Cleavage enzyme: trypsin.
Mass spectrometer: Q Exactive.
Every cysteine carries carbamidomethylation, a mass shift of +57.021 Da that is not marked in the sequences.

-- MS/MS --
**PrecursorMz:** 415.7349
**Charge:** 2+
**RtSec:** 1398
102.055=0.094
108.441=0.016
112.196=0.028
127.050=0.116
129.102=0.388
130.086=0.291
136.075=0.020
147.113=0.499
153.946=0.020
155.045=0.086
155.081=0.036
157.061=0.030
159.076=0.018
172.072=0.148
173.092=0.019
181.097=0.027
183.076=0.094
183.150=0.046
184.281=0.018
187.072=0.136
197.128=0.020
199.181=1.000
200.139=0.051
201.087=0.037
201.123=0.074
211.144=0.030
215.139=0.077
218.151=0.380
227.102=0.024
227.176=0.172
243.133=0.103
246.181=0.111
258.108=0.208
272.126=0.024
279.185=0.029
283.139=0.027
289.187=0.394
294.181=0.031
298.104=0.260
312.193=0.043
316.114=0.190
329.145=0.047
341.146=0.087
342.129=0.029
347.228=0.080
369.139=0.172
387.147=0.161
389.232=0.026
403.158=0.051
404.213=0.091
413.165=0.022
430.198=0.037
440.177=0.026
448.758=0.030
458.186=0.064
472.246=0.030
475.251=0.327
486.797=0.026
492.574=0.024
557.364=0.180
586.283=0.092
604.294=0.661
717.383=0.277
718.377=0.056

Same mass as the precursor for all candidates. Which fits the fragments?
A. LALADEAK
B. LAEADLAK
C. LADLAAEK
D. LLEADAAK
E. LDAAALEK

Choice D, LLEADAAK. Matched b and y ions: 3 for A, 3 for B, 2 for C, 8 for D and 3 for E.

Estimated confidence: high, 99%
Fragment annotation: 147.113 [y1], 218.151 [y2], 289.187 [y3], 404.213 [y4], 475.251 [y5], 604.294 [y6], 717.383 [y7], 227.176 [b2], 129.102 [y1-H2O], 130.086 [y1-NH3], 200.139 [y2-H2O], 201.123 [y2-NH3], 586.283 [y6-H2O], 199.181 [a2], 159.076 [internal AD-CO], 173.092 [internal EA-CO], 183.076 [internal EA-H2O], 187.072 [internal AD], 201.087 [internal EA], 215.139 [internal LE-CO], 243.133 [internal LE], 258.108 [internal ADA], 298.104 [internal EAD-H2O], 316.114 [internal EAD], 329.145 [internal ADAA], 102.055 [immonium E]